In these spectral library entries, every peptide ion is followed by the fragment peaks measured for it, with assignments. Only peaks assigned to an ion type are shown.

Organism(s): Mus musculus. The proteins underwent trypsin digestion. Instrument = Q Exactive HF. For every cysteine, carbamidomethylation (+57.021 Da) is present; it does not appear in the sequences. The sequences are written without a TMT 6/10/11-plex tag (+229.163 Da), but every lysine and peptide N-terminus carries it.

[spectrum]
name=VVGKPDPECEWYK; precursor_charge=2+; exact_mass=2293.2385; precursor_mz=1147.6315
peak_mz;rel. int.;Annotation
227.1026;0.021;PE internal
230.1704;1.000;intact tag
290.0807;0.016;EC internal
301.2438;0.164;a1
329.2386;0.271;b1
376.2759;0.250;y1
387.1332;0.027;PEC internal
400.3126;0.029;a2
415.2867;0.043;GK internal
428.3074;0.129;b2
476.1594;0.014;CEW internal
485.3289;0.074;b3
514.3556;0.034;VGK internal
516.1766;0.038;PECE internal
527.8374;0.114;b6^2+
539.3398;0.179;y2
570.3467;0.016;KPD internal
627.3669;0.090;GKPD internal
702.2578;0.018;PECEW internal
725.4199;0.127;y3
728.2582;0.014;PDPECE internal
785.4227;0.022;b10^2+
814.5927;0.186;a4
842.5879;0.215;b4
854.4627;0.030;y4
1014.4927;0.057;y5
1054.6677;0.304;b6
1143.5417;0.013;y6
1222.5735;0.014;y7-H2O
1240.5886;0.272;y7
1280.7625;0.012;b8
1452.6686;0.058;y9
Probability: 99%

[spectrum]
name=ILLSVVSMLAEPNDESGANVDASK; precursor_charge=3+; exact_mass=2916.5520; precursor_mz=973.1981
peak_mz;rel. int.;Annotation
104.0535;0.279;imm(M)
169.0974;0.082;SV-H2O internal
187.1084;0.059;SV internal
212.1034;0.249;PN internal
230.1705;1.000;intact tag
315.2605;0.098;a1
327.1308;0.369;PND internal
343.2545;0.441;b1
376.2766;0.697;y1
456.1737;0.078;EPND internal
456.3405;0.472;b2
463.3086;0.471;y2
534.3456;0.786;y3
569.4243;0.542;b3
638.4462;0.373;b4-H2O
649.3734;0.713;y4
656.4550;0.882;b4
737.5148;0.326;b5-H2O
748.4402;0.299;y5
755.5249;0.904;b5
854.5921;0.715;b6
862.4859;0.344;y6
923.6152;0.787;b7-H2O
933.5217;0.093;y7
941.6260;0.636;b7
990.5469;0.354;y8
1054.6592;0.371;b8-H2O
1072.6643;0.085;b8
1077.5776;0.274;y9
1185.7524;0.078;b9
1206.6086;0.057;y10
Probability: 99%

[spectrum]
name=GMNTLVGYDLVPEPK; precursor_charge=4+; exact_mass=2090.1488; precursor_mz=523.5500
peak_mz;rel. int.;Annotation
136.0759;0.212;imm(Y)
185.1651;0.025;LV-CO internal
193.0975;0.119;GY-CO internal
199.1080;0.228;PE-CO internal
201.1237;0.038;DL-CO internal
213.1600;0.023;LV internal
216.0984;0.027;NT internal
221.0924;0.094;GY internal
227.1028;0.151;PE internal
229.1185;0.039;DL internal
230.1704;0.264;intact tag
237.1681;0.097;y2^2+
279.0977;0.057;YD internal
287.1924;0.034;b1
336.1191;0.182;GYD internal
350.2154;0.023;y4^2+
376.2760;0.302;y1
390.2359;0.032;a2
418.2326;0.107;b2
435.1883;0.058;VGYD internal
449.2016;0.021;GYDL internal
473.3290;1.000;y2
504.2824;0.037;a3
505.2912;0.042;y7-NH3^2+
532.2760;0.244;b3
584.3611;0.054;y3-H2O
602.3722;0.037;y3
615.3134;0.134;b4-H2O
633.3236;0.497;b4
699.4247;0.231;y4
728.3970;0.028;b5-H2O
746.4080;0.283;b5
845.4766;0.094;b6
902.4987;0.084;b7
1180.5900;0.078;b9
Probability: 90%

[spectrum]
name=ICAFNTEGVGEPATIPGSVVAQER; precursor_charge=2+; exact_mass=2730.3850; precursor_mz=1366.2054
peak_mz;rel. int.;Annotation
112.0874;0.041;imm(R-NH3)
155.0816;0.042;PG internal
158.0926;0.050;y1-NH3
169.0975;0.041;PA internal
175.1191;0.307;y1
224.1034;0.059;PGS-H2O internal
230.1704;1.000;intact tag
232.0751;0.061;CA internal
242.1136;0.083;PGS internal
252.1345;0.106;PAT-H2O internal
270.1451;0.071;PAT internal
287.1351;0.042;y2-NH3
304.1617;0.043;y2
315.2595;0.370;a1
341.1821;0.148;PGSV internal
343.2544;0.448;b1
432.2209;0.046;y3
440.2510;0.105;PGSVV internal
475.2907;0.133;a2
503.2879;0.530;b2
511.2885;0.048;PGSVVA internal
546.3280;0.244;a3
574.3229;0.419;b3
602.3268;0.075;y5
693.3969;0.182;a4
701.3923;0.037;y6
721.3919;0.286;b4
788.4294;0.037;y7
807.4413;0.067;a5
835.4349;0.328;b5
845.4485;0.049;y8
908.4878;0.079;a6
925.4769;0.116;y9-NH3
936.4825;0.111;b6
942.5016;0.638;y9
1037.5304;0.053;a7
1055.5869;0.099;y10
1065.5262;0.174;b7
1122.5469;0.222;b8
1156.6338;0.064;y11
1193.6226;0.055;a9
1221.6156;0.107;b9
1278.6382;0.059;b10
1324.7238;0.380;y13
1379.6858;0.036;a11
1407.6802;0.113;b11
1510.7891;0.118;y15
1666.8777;0.081;y17
1667.8813;0.092;y17 iso1
Probability: 99%

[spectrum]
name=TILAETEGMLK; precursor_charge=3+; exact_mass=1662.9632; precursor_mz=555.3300
peak_mz;rel. int.;Annotation
102.0555;0.360;imm(E)
104.0534;0.169;imm(M)
161.0747;0.046;GM-CO internal
169.0615;0.024;EG-H2O internal
187.0715;0.055;EG internal
189.0694;0.022;GM internal
201.0873;0.056;AE internal
203.1030;0.072;ET-CO internal
213.0875;0.125;ET-H2O internal
230.1705;0.348;intact tag
231.0979;0.081;ET internal
288.1196;0.063;TEG internal
303.2236;0.049;a1
331.2181;0.258;b1
359.2496;0.025;y1-NH3
376.2761;1.000;y1
416.3075;0.118;a2
426.2920;0.041;b2-H2O
444.3024;0.600;b2
489.3604;0.727;y2
529.3916;0.086;a3
557.3869;0.871;b3
600.4302;0.043;a4
620.4015;0.136;y3
628.4241;0.702;b4
677.4230;0.384;y4
729.4725;0.091;a5
757.4672;0.463;b5
788.4549;0.038;y5-H2O
806.4653;0.061;y5
830.5192;0.022;a6
840.5042;0.177;b6-H2O
858.5146;0.112;b6
907.5161;0.026;y6
969.5460;0.023;b7-H2O
987.5576;0.046;b7
1044.5800;0.127;b8
Probability: 99%